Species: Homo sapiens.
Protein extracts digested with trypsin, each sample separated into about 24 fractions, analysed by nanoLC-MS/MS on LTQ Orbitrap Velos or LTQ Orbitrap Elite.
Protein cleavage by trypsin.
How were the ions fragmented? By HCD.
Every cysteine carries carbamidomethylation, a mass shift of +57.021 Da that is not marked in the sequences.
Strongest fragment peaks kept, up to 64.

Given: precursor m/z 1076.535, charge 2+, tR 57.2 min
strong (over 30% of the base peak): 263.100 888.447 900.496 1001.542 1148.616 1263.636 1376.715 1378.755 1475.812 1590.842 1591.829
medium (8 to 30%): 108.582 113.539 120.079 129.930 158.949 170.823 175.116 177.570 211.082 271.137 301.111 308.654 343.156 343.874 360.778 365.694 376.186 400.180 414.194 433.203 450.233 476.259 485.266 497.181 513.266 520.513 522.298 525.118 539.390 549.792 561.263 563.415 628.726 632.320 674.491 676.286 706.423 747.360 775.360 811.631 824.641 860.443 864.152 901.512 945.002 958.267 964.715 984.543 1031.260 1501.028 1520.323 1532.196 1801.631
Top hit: FDLGQDVIDFTGHALALYR isolated at M+1
Match probability: 0.90
Calculated mass: 2150.0797 Da
Share of listed intensity explained: 62%
Neutral mass: 2151.055 Da (M+1 peak)
Assignments:
Imm-F: 120.08
y1: 175.12
b2: 263.10
internal-GQD: 301.11
internal-QDV: 343.16
b3: 376.19
internal-GQDV: 400.18
internal-DLGQ: 414.19
b4: 433.20
y4: 522.30
b5: 561.26
y11(2+): 632.32
b6: 676.29
y6: 706.42
a7: 747.36
b7: 775.36
a8: 860.44
b8: 888.45
y8: 900.50
y17(2+): 945.00
y9: 1001.54
y10: 1148.62
y11: 1263.64
y12: 1376.72
y13: 1475.81
y14: 1590.84